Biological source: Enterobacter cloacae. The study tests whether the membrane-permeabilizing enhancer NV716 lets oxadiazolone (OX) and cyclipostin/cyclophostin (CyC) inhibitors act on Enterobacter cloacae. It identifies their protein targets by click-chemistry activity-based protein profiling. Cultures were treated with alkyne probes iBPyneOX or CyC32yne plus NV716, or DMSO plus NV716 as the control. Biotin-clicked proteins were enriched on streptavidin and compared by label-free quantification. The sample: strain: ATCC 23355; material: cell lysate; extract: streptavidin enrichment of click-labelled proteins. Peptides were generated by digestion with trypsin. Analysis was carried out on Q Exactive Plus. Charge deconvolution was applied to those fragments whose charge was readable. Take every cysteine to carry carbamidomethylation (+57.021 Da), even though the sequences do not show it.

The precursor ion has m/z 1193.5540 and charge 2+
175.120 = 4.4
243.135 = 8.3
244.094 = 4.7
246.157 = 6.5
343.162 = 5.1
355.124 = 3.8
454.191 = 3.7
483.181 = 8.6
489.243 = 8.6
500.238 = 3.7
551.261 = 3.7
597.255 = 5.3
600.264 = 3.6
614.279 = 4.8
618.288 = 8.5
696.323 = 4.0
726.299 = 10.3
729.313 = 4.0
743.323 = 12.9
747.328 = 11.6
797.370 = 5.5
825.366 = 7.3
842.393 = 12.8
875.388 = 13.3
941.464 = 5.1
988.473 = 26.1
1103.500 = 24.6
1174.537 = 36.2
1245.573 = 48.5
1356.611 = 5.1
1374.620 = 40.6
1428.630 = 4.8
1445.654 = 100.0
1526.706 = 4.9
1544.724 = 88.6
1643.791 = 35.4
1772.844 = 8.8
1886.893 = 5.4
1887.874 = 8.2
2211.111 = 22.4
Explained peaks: 175.120 = y1 +R | 246.157 = y2 +A | 489.243 = y4 +NE | 618.288 = y5 +E | 747.328 = y6 +E | 875.388 = y7 +Q | 988.473 = y8 +L | 1103.500 = y9 +D | 1174.537 = y10 +A | 1245.573 = y11 +A | 1374.620 = y12 +E | 1445.654 = y13 +A | 1544.724 = y14 +V | 1643.791 = y15 +V | 1772.844 = y16 +E | 1886.893 = y17 +N | 243.135 = b2 +LE | 500.238 = b4 +EQ | 614.279 = b5 +N | 743.323 = b6 +E | 842.393 = b7 +V | 941.464 = b8 +V | 729.313 = y6-H2O | 1356.611 = y12-H2O | 1428.630 = y13-NH3 | 1526.706 = y14-H2O | 597.255 = b5-NH3 | 726.299 = b6-NH3 | 825.366 = b7-NH3 | 244.094 = internal NE | 343.162 = internal NEV
Top hit: LEEQNEVVAEAADLQEENEAR
Est. probability: 0.99
Other contenders: none
PTMs: none | Formula: C97H156N28O42 | Theoretical neutral mass: 2385.0932 Da | Intensity explained: 90% | Bond coverage: 17 of 20 | Protein match: Chromosome partition protein MukB (mukB, A0A7H8UJE4) | Protein's organism: Enterobacter cloacae | Measured neutral mass: 2385.093 Da | Order not shown by the fragments: L1-E2, E3-Q4, N18-E19